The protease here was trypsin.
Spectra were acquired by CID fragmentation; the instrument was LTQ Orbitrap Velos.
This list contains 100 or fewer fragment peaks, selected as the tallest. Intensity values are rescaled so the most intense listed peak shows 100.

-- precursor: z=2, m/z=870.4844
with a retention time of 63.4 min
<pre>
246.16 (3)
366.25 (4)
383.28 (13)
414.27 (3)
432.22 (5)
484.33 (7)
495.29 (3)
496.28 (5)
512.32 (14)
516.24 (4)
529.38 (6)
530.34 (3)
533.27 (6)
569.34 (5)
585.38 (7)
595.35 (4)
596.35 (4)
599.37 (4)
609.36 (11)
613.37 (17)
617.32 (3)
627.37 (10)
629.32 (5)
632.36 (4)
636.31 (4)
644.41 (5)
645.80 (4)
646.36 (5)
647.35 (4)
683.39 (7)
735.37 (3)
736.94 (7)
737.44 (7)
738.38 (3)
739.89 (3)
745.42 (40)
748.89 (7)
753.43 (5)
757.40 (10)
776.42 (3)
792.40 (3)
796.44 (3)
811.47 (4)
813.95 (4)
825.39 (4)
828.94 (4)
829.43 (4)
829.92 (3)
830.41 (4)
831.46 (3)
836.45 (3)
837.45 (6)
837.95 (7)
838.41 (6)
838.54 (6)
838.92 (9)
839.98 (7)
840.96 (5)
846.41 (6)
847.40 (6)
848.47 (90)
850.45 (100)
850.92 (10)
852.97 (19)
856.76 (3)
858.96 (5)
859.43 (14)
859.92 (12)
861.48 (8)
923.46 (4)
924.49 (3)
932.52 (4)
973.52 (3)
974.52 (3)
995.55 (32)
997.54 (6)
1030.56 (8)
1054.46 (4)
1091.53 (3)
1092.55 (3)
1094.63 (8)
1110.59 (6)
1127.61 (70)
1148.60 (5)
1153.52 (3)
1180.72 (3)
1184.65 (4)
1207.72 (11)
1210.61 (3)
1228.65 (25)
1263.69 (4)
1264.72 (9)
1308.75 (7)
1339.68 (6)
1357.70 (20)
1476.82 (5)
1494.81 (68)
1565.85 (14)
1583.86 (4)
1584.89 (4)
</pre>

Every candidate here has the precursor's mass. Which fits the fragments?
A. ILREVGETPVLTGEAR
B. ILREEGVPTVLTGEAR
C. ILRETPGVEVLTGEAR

Candidate C. Counting the matched b and y ions gives 18 for A, 18 for B and 21 for C.

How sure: 0.99
Annotation:
246.16	y2
366.25	b3-NH3
383.28	b3
432.22	y4
484.33	a4
495.29	b4-NH3
512.32	b4
516.24	y5-NH3
533.27	y5
595.35	b5-H2O
596.35	b5-NH3
613.37	b5
629.32	y6-NH3
683.39	b13++
745.42	y7
748.89	y14-NH3++
757.40	y14++
813.95	y15++
861.48	p-H2O++
973.52	y9
974.52	y9 iso1
995.55	b9
1030.56	y10
1094.63	b10
1110.59	y11-NH3
1127.61	y11
1207.72	b11
1228.65	y12
1308.75	b12
1339.68	y13-H2O
1357.70	y13
1476.82	b14-H2O
1494.81	b14
1565.85	b15